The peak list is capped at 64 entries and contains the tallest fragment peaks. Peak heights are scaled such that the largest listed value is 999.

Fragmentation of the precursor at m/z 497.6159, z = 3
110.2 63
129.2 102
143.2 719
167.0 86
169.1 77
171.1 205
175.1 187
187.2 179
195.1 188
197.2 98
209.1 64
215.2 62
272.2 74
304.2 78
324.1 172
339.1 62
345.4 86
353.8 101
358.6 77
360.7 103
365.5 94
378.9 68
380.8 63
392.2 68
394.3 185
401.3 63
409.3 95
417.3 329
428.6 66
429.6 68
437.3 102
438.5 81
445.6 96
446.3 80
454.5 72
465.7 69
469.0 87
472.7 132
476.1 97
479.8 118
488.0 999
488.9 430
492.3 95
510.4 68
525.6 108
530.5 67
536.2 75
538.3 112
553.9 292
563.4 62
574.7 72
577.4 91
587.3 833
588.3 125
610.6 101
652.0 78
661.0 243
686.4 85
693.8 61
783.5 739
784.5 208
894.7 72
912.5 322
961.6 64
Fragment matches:
175.1 → y1
304.2 → y2
417.3 → y3
209.1 → y3^2+
587.3 → y5
686.4 → y6
783.5 → y7
392.2 → y7^2+
912.5 → y8
525.6 → y9^2+
553.9 → y10^2+
610.6 → y11^2+
661.0 → y12^2+
171.1 → b2
272.2 → b3
961.6 → b10
652.0 → y12-H2O^2+
394.3 → b8-H2O^2+
143.2 → a2
110.2 → immonium H
588.3 → y5 13C
784.5 → y7 13C
Ranked matches: {"GLTIGHEPVGIIER": "50%", "GLTIGHEPVGLIER": "50%"}
I/L variants: identical fragment masses.

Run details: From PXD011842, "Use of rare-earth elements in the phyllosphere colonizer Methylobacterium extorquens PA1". Sample species: Methylorubrum extorquens PA1. Sample details: strain: PA1; material: bacterial cells; setting: in planta (Arabidopsis thaliana phyllosphere). The digest was prepared with trypsin. Peptides were fragmented with HCD and the spectra were recorded on Orbitrap Fusion. Expect fragment mass errors of up to 0.5 m/z.